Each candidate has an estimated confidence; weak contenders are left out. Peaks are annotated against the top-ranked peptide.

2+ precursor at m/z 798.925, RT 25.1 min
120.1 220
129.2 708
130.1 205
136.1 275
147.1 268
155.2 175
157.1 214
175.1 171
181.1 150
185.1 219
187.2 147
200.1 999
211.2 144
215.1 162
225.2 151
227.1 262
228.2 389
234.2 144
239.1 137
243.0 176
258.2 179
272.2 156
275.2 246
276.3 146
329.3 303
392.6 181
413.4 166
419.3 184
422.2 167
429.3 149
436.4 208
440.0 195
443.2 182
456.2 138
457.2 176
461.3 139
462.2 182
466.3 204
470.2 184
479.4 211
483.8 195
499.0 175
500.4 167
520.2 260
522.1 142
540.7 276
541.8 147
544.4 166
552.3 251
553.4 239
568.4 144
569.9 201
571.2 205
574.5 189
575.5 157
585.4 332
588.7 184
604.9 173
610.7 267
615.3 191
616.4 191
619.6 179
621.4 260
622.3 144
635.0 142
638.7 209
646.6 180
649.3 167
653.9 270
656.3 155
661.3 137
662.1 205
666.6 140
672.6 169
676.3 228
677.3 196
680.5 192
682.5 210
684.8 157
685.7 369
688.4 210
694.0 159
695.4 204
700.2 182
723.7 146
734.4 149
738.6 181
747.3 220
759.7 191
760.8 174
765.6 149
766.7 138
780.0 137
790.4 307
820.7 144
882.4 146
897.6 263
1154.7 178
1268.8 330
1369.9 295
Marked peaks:
ion	m/z
y1	147.1
y2	275.2
y3	422.2
y4	585.4
y7	897.6
y9	1154.7
y10	1268.8
y10 2+	635.0
y11	1369.9
y11 2+	685.7
b2	228.2
b3	329.3
b4	443.2
b5	571.2
b6	700.2
y1-H2O	129.2
y4-NH3	568.4
y5-H2O	680.5
b2-NH3	211.2
b8-NH3	882.4
a2	200.1
p-H2O 2+	790.4
immonium F	120.1
immonium Y	136.1
Putative peptide: NITNQEAQIYFKK [very strong]
PTMs: none; Share of listed intensity explained: 33%; Cleavages seen: 9 of 12; Protein match: Periplasmic chaperone PpiD (ppiD, P57550); Position in protein: 209-221; Neutral mass: 1595.835 Da

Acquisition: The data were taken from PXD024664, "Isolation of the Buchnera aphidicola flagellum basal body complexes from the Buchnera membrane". Species of origin: Buchnera aphidicola str. APS (Acyrthosiphon pisum). The sample: strain: APS (symbiont of Acyrthosiphon pisum); material: Buchnera cells isolated from pea aphids; host: Acyrthosiphon pisum line LSR1, 4th instar. Proteins were cut into peptides with trypsin. Mass spectrometer used: Orbitrap Fusion. Fragment m/z values are accurate only to about 0.5.